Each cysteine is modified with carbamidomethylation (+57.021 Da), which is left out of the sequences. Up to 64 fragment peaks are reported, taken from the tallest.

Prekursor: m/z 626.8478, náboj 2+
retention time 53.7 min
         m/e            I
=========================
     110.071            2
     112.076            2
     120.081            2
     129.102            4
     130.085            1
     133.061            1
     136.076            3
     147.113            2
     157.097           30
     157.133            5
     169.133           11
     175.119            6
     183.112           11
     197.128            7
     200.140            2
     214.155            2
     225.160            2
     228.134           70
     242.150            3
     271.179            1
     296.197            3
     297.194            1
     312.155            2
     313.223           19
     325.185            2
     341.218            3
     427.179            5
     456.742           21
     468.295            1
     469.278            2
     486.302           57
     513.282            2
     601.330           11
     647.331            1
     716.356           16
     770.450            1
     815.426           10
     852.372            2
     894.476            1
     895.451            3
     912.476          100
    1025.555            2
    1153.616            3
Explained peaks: 175.119 -> y1; 486.302 -> y4; 601.330 -> y5; 716.356 -> y6; 815.426 -> y7; 912.476 -> y8; 456.742 -> y8 2+; 1025.555 -> y9; 513.282 -> y9 2+; 1153.616 -> y11; 157.097 -> b2; 228.134 -> b3; 341.218 -> b4; 271.179 -> y2-NH3; 468.295 -> y4-H2O; 469.278 -> y4-NH3; 895.451 -> y8-NH3; 129.102 -> a2; 200.140 -> a3; 313.223 -> a4; 169.133 -> internal-PV-CO; 197.128 -> internal-PV; 242.150 -> internal-GAL; 312.155 -> internal-PVD; 427.179 -> internal-PVDD
ID: VGALPVDDPTLR
Posterior probability: 0.99
Molecular formula: C55H93N15O18; Mass error: -1.0 ppm; Backbone bonds with an ion: 9 of 11; Observed mass: 1251.681 Da; Specificity: one end was not made by the enzyme; Stretches of unproven order: P9-L11

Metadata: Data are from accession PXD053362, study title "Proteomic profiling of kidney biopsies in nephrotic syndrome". Source organism: Homo sapiens. Recorded for this sample: material: laser-microdissected kidney biopsy tissue (FFPE); clinical group: idiopathic nephrotic syndrome. Proteolysis was carried out with trypsin. Measured on Orbitrap Exploris 480 (HCD).